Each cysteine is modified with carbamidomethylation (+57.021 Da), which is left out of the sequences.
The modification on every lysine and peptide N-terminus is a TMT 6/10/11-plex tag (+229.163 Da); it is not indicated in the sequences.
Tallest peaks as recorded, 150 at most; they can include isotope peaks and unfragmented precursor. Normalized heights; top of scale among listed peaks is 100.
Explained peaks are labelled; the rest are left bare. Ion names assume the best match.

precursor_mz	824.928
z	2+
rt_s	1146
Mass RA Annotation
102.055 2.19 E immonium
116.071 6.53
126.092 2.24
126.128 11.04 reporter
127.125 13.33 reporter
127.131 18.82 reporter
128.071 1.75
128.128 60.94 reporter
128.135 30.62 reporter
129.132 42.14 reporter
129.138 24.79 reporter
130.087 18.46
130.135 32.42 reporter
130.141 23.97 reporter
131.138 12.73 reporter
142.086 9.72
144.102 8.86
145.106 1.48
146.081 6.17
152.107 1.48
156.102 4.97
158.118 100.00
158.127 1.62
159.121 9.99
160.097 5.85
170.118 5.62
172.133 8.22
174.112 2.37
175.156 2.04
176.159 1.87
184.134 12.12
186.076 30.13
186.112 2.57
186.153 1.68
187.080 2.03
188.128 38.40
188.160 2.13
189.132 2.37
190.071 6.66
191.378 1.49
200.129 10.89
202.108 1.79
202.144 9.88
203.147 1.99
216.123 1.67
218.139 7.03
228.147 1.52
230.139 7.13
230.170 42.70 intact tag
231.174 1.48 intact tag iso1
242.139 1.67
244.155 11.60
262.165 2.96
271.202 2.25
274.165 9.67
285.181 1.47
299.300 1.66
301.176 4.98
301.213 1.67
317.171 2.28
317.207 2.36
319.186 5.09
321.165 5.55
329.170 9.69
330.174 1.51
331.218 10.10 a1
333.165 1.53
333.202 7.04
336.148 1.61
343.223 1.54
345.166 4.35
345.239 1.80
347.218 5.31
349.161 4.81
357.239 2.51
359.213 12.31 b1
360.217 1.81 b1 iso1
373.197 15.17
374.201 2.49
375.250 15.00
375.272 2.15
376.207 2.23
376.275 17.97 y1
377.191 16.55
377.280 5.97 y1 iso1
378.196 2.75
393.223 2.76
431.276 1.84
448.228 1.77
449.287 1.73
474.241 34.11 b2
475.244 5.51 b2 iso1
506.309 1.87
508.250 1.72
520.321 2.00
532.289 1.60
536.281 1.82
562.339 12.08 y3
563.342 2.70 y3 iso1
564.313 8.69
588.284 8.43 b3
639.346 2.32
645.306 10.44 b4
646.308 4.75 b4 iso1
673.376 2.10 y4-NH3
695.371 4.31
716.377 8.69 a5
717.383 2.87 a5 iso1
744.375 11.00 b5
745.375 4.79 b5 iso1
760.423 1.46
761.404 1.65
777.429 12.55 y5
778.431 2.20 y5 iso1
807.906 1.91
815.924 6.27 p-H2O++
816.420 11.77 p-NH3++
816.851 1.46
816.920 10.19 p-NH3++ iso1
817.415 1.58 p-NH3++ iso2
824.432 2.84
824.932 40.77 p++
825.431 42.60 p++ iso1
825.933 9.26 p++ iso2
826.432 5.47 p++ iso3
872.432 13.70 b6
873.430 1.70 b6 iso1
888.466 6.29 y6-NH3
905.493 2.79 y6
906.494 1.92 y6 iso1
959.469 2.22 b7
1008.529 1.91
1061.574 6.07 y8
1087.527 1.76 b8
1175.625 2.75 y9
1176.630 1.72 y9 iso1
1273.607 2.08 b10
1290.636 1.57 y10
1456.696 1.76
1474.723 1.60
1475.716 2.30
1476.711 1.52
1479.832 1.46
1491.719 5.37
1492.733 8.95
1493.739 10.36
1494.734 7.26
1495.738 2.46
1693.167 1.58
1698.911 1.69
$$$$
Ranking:
1) EDNGVQSQGEK - very strong
PTMs: only the fixed ones
Calculated mass: 1647.8470 Da
Intensity explained: 53%
Backbone bonds with an ion: 9 of 10
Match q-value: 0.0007
Precursor neutral mass: 1647.841 Da

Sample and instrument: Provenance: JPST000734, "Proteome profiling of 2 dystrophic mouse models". The analysed material came from Mus musculus. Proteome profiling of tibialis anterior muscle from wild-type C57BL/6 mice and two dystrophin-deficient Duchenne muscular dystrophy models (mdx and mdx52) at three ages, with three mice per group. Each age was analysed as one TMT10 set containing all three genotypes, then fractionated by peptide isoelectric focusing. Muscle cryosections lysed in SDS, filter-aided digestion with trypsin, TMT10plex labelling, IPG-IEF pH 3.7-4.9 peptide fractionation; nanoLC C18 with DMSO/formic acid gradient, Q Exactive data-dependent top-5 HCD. Sample conditions: strain: C57BL/6 background; material: tibialis anterior muscle; health: mixed: healthy and Duchenne muscular dystrophy models; multiplexed genotypes: wild type, mdx, mdx52 (3 mice each); fraction: IEF fraction 21. The sample was digested using trypsin. The spectra come from Q Exactive, and fragmentation was by HCD.